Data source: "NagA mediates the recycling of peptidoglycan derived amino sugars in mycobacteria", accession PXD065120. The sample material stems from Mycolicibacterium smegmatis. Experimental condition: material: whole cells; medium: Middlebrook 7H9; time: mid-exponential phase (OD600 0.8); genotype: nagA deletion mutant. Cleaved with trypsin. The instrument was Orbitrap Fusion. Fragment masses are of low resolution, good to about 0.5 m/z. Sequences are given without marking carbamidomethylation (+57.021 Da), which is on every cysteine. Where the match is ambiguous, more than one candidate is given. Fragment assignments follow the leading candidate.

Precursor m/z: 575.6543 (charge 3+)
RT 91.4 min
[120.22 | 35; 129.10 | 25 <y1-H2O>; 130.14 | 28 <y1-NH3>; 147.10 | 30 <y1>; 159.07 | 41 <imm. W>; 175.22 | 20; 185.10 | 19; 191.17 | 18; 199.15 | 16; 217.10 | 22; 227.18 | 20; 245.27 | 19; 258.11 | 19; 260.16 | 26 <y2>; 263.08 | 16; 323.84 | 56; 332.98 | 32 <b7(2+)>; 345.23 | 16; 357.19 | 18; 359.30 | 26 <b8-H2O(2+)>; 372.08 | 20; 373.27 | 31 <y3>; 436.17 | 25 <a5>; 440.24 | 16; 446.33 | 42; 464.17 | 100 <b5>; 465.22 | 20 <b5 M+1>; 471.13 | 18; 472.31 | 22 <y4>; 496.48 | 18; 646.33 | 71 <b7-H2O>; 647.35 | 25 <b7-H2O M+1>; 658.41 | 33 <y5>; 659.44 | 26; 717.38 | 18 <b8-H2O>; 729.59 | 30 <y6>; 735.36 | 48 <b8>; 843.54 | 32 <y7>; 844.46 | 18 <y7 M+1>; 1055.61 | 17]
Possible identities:
1) HTGPAISAFNAWVLLK, confident
Modifications: none; Formula: C82H125N21O20; Theoretical neutral mass: 1723.9410 Da; Mass error: +0.1 ppm; Backbone bonds with an ion: 10 of 15; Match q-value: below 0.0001; Order not shown by the fragments: H1-A5, I6-S7